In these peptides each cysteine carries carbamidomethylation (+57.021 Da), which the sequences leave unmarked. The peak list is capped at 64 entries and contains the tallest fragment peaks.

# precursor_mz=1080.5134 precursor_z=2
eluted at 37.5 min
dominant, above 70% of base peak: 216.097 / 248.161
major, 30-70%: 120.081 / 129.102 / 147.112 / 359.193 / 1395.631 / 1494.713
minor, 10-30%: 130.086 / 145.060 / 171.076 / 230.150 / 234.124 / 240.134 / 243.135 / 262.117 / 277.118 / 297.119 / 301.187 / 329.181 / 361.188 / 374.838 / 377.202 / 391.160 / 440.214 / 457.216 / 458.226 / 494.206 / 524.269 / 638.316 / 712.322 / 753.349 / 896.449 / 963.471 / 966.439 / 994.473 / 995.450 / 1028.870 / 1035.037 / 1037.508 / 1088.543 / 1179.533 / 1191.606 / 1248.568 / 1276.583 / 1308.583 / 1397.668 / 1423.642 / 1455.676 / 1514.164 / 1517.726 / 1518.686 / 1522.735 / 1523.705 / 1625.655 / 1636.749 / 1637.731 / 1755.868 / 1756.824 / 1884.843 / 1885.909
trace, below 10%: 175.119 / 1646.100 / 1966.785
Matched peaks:
| m/z | ion |
|---|---|
| 147.112 | y1+ |
| 248.161 | y2+ |
| 377.202 | y3+ |
| 524.269 | y4+ |
| 638.316 | y5+ |
| 1517.726 | y12+ |
| 145.060 | b2+ |
| 216.097 | b3+ |
| 329.181 | b4+ |
| 458.226 | b5+ |
| 896.449 | b9+ |
| 1276.583 | b12+ |
| 1423.642 | b13+ |
| 712.322 | b13++ |
| 1636.749 | b15+ |
| 129.102 | y1-H2O+ |
| 130.086 | y1-NH3+ |
| 230.150 | y2-H2O+ |
| 359.193 | y3-H2O+ |
| 440.214 | b5-H2O+ |
| 753.349 | b14-NH3++ |
| 301.187 | a4+ |
| 1248.568 | a12+ |
| 234.124 | int NF-CO |
| 243.135 | int LE |
| 262.117 | int NF |
| 277.118 | int FE |
| 361.188 | int FVN |
| 391.160 | int NFE |
| 120.081 | imm. F |
Proposed peptide: SGALEGQPRGYCFVNFETK (99%)
Modified residues: only the fixed ones
Elemental formula: C95H142N26O30S
Error: +0.8 ppm
Backbone bonds with an ion: 13 of 18
Precursor neutral mass: 2159.012 Da

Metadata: Recorded for this sample: run type: standard. The experiment used HCD for fragmentation. The sample consists of synthetic peptides.